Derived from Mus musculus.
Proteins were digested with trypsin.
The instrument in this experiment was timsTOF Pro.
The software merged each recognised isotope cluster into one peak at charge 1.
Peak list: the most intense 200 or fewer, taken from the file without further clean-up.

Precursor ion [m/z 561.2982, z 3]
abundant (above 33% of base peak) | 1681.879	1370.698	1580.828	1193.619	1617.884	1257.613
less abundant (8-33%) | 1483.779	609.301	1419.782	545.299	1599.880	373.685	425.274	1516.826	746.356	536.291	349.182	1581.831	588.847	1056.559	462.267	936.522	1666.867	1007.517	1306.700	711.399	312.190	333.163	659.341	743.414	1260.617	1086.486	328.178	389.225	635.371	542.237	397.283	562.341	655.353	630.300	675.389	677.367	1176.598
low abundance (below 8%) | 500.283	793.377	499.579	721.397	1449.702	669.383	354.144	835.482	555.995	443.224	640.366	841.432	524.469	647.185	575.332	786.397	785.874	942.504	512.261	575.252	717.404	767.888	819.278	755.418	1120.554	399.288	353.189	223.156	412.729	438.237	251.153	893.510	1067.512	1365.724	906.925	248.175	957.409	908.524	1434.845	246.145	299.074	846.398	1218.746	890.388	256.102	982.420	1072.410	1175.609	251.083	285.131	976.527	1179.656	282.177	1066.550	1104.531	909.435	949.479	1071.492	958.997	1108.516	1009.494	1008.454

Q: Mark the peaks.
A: 349.182 -> y3 | 462.267 -> y4 | 609.301 -> y5 | 746.356 -> y6 | 373.685 -> y6++ | 1120.554 -> y9 | 1257.613 -> y10 | 1370.698 -> y11 | 1483.779 -> y12 | 1580.828 -> y13 | 312.190 -> b3 | 425.274 -> b4 | 936.522 -> b8 | 545.299 -> y5-CH4SO | 841.432 -> y7-H2O | 1193.619 -> y10-CH4SO | 1306.700 -> y11-CH4SO | 1419.782 -> y12-CH4SO | 1516.826 -> y13-CH4SO | 659.341 -> b6-NH3 | 1056.559 -> b9-NH3 | 1681.879 -> precursor | 512.261 -> int(LHNF) | 575.332 -> int(PLLHN) | 1581.831 -> y13 iso1

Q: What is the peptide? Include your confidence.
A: TPLLHNFLHM(ox)LSSR (high)

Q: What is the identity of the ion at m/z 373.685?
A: Ion: y6++. m/z: 373.685. Corresponds to the last 6 residues (HMLSSR), charge 2+.

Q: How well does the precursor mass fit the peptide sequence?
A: Theoretical m/z 561.2996; mass error -2.5 ppm.